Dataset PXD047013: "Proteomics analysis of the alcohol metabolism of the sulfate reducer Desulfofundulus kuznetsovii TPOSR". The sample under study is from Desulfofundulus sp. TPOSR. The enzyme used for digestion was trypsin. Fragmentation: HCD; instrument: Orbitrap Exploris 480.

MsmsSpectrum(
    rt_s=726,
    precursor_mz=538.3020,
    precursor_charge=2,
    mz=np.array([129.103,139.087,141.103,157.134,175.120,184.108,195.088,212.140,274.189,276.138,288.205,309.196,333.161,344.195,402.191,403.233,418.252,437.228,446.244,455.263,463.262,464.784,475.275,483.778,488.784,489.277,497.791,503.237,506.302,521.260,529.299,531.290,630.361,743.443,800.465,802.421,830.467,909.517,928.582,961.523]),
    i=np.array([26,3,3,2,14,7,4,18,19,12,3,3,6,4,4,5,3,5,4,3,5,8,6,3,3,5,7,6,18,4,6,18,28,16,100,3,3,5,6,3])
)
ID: M[Oxidation]KGIVQEVR
Posterior probability: 50%
Could also be: M[Oxidation]KGLVQEVR (50%)
I/L variants: identical fragment masses.
Measured neutral mass: 1074.589 Da
Fragment matches (best match):
m/z 175.120: y1
m/z 212.140: b2-CH4SO
m/z 274.189: y2
m/z 276.138: b2
m/z 333.161: b3
m/z 403.233: y3
m/z 418.252: a4
m/z 446.244: b4
m/z 464.784: y8^2+
m/z 506.302: precursor-CH4SO^2+
m/z 529.299: precursor-H2O^2+
m/z 531.290: y4
m/z 630.361: y5
m/z 743.443: y6
m/z 800.465: y7
m/z 802.421: b7